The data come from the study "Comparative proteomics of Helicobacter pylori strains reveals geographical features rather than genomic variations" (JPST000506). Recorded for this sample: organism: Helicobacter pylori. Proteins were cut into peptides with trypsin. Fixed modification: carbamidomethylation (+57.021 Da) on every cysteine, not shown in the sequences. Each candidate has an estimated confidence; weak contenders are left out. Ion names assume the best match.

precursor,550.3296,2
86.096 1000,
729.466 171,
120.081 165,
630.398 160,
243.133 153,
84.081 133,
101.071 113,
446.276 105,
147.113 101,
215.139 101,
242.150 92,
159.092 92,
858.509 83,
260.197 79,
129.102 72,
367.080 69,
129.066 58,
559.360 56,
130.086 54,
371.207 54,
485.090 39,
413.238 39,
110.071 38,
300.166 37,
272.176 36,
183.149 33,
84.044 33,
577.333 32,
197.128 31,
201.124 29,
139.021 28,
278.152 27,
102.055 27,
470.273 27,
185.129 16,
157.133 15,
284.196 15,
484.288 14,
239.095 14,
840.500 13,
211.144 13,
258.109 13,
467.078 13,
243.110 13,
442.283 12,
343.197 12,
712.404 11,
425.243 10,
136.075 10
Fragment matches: 84.044 (E-H2O immonium) | 84.081 (K-NH3 immonium) | 86.096 (L/I immonium) | 101.071 (a2+) | 102.055 (E immonium) | 129.066 (b2+) | 129.102 (y1-H2O+) | 130.086 (y1-NH3+) | 147.113 (y1+) | 157.133 (internal-AL-CO) | 159.092 (W immonium) | 185.129 (internal-AL) | 215.139 (internal-LE-CO) | 242.150 (b3+) | 243.133 (internal-LE) | 260.197 (y2+) | 284.196 (internal-VAL) | 371.207 (internal-ALW) | 413.238 (internal-ALEV) | 446.276 (y3+) | 470.273 (internal-VALW) | 484.288 (internal-ALWL) | 559.360 (y4+) | 630.398 (y5+) | 729.466 (y6+) | 840.500 (y7-H2O+) | 858.509 (y7+)
Candidates, best first:
* GALEVALWLK - near certain, 99%
Modifications: none | Chemical formula: C53H86N12O13 | Calculated monoisotopic mass: 1098.6437 Da | Precursor mass error: +0.8 ppm | Backbone bonds with an ion: 8 of 9 | Protein: 4-hydroxy-tetrahydrodipicolinate reductase (dapB, P94844) | Protein positions: 231-240 | Organism: Helicobacter pylori | Measured neutral mass: 1098.645 Da